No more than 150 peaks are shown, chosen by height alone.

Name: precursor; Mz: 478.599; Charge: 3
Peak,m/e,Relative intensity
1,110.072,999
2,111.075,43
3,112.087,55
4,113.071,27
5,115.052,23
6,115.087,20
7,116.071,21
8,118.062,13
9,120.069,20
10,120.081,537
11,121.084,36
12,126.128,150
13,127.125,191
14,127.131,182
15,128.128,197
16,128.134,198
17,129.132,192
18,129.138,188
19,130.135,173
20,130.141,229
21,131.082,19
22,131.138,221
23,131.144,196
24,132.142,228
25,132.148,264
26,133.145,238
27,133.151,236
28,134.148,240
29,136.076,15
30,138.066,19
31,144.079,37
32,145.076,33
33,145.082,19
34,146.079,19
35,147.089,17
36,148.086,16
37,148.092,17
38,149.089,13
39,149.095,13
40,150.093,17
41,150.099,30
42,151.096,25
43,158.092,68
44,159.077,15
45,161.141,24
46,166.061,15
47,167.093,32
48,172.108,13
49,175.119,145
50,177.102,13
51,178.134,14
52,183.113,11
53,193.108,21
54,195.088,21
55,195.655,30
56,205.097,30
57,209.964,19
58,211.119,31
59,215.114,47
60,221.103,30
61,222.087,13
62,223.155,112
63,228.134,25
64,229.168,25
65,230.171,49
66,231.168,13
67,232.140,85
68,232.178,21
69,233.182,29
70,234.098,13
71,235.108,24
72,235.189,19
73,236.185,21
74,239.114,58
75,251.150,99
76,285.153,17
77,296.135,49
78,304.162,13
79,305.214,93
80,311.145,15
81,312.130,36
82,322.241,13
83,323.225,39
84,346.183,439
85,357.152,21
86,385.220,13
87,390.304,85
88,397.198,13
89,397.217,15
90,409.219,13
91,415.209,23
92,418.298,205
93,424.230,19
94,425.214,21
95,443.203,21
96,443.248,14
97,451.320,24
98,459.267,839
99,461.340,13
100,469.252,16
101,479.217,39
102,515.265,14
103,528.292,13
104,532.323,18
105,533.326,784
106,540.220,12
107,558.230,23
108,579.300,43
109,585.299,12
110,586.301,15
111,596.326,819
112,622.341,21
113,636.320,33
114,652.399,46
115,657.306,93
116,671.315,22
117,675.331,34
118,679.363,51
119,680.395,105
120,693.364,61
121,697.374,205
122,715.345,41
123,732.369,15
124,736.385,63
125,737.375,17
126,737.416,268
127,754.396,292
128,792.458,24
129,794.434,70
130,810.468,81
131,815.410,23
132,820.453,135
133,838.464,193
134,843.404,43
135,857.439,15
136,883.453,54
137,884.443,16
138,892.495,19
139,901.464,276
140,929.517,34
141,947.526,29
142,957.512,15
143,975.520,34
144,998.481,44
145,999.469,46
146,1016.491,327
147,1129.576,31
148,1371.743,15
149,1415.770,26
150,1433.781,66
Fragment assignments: 175.119 = y1, 232.140 = y2, 346.183 = y3, 459.267 = y4, 596.326 = y5, 697.374 = y6, 754.396 = y7, 901.464 = y8, 1016.491 = y9, 418.298 = b1, 533.326 = b2, 680.395 = b3, 737.416 = b4, 838.464 = b5, 975.520 = b6, 158.092 = y1-NH3, 215.114 = y2-NH3, 579.300 = y5-NH3, 679.363 = y6-H2O, 736.385 = y7-H2O, 737.375 = y7-NH3, 883.453 = y8-H2O, 884.443 = y8-NH3, 998.481 = y9-H2O, 999.469 = y9-NH3, 820.453 = b5-H2O, 957.512 = b6-H2O, 390.304 = a1, 652.399 = a3, 810.468 = a5, 947.526 = a6, 1433.781 = prec, 131.082 = GT-CO internal, 159.077 = GT internal, 177.102 = FG-CO internal, 205.097 = FG internal, 211.119 = TH-CO internal, 221.103 = TH-H2O internal, 223.155 = HI-CO internal, 228.134 = IN internal, 239.114 = TH internal, 251.150 = HI internal, 285.153 = ING internal, 296.135 = GTH internal, 409.219 = GTHI internal, 443.203 = FGTH internal, 110.072 = immonium H, 112.087 = immonium R-NH3, 120.081 = immonium F, 305.214 = intact tag, 126.128 = reporter, 127.125 = reporter, 127.131 = reporter, 128.128 = reporter, 128.134 = reporter, 129.132 = reporter, 129.138 = reporter, 130.135 = reporter, 130.141 = reporter, 131.138 = reporter, 131.144 = reporter, 132.142 = reporter, 132.148 = reporter, 133.145 = reporter, 133.151 = reporter, 134.148 = reporter, 111.075 = immonium H isotope, 121.084 = immonium F isotope
Ranking: {"[TMTpro]-IDFGTHINGR": "almost certain, 99%"}
Molecular formula: C57[13C]7H101N17[15N]2O18
Calculated monoisotopic mass: 1432.7748 Da
Explained intensity: 86%
Backbone bonds with an ion: 9 of 9
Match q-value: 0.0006
Source protein: Methionine aminopeptidase 2 (METAP2, A0A9F2PMA7)
Protein positions: 253-262
Taxon: Python bivittatus
Precursor neutral mass: 1432.775 Da
Residues the ladder does not order: none

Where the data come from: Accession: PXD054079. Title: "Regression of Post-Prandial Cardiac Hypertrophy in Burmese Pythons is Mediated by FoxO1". In terms of species, the sample is from Python bivittatus. The sample: material: heart ventricle tissue; mixed: pooled feeding timepoints (TMT multiplex). Enzyme: trypsin. Instrument of acquisition: Q Exactive HF-X. Where isotope peaks gave a fragment's charge, it was converted to its singly charged m/z.